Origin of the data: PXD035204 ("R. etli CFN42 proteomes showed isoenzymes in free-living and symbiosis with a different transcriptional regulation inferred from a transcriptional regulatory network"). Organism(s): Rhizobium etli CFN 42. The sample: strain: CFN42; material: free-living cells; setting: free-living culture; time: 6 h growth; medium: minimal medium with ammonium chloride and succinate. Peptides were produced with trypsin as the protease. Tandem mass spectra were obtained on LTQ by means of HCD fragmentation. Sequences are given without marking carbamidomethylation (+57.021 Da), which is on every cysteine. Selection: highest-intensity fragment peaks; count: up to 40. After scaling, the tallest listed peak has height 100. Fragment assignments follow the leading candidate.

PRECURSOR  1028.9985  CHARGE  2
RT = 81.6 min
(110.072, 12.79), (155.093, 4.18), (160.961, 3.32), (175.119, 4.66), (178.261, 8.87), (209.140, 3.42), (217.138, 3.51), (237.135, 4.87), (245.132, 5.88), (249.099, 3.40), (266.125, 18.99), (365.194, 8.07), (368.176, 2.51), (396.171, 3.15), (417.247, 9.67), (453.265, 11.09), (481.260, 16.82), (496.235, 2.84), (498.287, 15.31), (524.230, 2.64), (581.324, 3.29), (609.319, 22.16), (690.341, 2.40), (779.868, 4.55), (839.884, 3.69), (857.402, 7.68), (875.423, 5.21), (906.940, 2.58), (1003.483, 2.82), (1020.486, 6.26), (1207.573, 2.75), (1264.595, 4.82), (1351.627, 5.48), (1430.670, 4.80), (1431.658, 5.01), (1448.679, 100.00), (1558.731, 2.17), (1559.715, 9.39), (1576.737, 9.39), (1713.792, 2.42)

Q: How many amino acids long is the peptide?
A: It has 19 residues.

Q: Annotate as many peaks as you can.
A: 175.119: y_1 +R | 417.247: y_3 +IE | 690.341: y_6 +ASD | 875.423: y_8 +GQ | 1003.483: y_9 +Q | 1207.573: y_11 +GF | 1264.595: y_12 +G | 1351.627: y_13 +S | 1448.679: y_14 +P | 1576.737: y_15 +Q | 1713.792: y_16 +H | 857.402: y_16²⁺ | 906.940: y_17²⁺ +V | 245.132: b_2 +IM | 481.260: b_4 +VH | 609.319: b_5 +Q | 1430.670: y_14-H2O | 1431.658: y_14-NH3 | 1558.731: y_15-H2O | 1559.715: y_15-NH3 | 779.868: y_15-H2O²⁺ | 217.138: a_2 | 453.265: a_4 | 581.324: a_5 | 1020.486: precursor-NH3²⁺ | 209.140: internal VH-CO | 237.135: internal VH | 266.125: internal HQ | 365.194: internal VHQ | 368.176: internal MVH | 496.235: internal MVHQ | 110.072: imm(H)

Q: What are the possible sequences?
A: IMVHQPSGGFQGQASDIER, almost certain, 99%

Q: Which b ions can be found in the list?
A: b2, b4 and b5.